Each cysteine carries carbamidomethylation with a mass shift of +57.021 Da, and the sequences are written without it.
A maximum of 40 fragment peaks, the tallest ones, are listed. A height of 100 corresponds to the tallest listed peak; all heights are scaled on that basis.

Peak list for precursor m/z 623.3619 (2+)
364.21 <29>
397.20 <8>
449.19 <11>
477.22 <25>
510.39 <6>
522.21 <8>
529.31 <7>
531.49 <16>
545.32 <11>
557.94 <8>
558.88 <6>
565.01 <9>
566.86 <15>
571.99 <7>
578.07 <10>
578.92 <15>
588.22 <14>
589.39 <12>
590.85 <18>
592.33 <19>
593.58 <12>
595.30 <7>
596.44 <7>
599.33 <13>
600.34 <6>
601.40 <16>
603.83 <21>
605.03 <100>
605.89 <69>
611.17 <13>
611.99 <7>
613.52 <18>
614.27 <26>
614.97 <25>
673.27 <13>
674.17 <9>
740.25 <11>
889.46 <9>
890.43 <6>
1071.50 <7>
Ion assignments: y10²⁺ 531.49, y5 545.32, y11-H2O²⁺ 557.94, y11²⁺ 566.86, prec-H2O²⁺ 614.27, y6 673.27, b8-H2O 740.25, y8 889.46, y8+i 890.43, b11 1071.50
First choice: LATASEKGTVIR (0.99)
Modified residues: none | Formula: C53H96N16O18 | Backbone bonds with an ion: 6 of 11 | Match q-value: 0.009 | Taxon: Mus musculus | Neutral mass: 1244.709 Da

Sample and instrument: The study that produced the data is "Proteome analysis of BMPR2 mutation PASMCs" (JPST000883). The sample was taken from Mus musculus. Sample conditions: material: pulmonary artery smooth muscle cells; treatment: hypoxia. The digesting enzyme was trypsin. Spectrometer: Orbitrap Fusion ETD. Fragment tolerance: 0.5 m/z.